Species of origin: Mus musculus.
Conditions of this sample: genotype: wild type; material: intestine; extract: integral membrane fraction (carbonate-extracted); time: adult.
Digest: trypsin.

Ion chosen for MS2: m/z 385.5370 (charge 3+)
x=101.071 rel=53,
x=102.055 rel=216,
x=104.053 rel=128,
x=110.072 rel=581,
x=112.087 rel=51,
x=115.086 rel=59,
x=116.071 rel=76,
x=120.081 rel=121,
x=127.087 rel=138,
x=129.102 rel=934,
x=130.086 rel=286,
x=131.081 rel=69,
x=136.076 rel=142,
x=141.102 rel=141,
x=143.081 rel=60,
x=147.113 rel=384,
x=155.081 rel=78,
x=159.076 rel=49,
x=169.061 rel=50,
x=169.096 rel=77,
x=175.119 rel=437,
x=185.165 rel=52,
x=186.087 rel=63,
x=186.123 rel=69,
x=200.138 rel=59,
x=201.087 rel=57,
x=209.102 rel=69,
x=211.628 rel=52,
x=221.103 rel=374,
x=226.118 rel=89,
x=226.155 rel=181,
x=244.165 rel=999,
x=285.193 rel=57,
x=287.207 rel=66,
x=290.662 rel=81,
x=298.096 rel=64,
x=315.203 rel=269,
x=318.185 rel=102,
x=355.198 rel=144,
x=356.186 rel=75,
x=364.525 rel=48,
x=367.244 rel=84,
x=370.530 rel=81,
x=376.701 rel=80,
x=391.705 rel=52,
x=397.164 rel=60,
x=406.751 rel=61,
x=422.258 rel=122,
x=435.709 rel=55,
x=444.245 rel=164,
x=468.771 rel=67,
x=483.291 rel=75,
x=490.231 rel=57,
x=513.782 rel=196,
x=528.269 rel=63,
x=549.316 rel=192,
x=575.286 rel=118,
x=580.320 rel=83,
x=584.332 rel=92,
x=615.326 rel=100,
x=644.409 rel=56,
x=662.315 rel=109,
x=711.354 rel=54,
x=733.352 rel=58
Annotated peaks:
mz,ion
147.113,y1
244.165,y2
444.245,y4
575.286,y5
662.315,y6
733.352,y7
435.709,y8++
528.269,y9++
285.193,b2
422.258,b3
211.628,b3++
580.320,b5
290.662,b5++
711.354,b6
356.186,b6++
391.705,b7++
129.102,y1-H2O
130.086,y1-NH3
226.155,y2-H2O
355.198,y3-H2O
102.055,imm. E
104.053,imm. M
110.072,imm. H
Matches:
  VK[Carbamidomethyl]HASMAEPK, 80%
  [Carbamidomethyl]-VKHASMAEPK, 10%
  something unlisted, 10%
Protein: Beta-2-microglobulin (B2m, P01887)
Residues: 102-111
Species: Mus musculus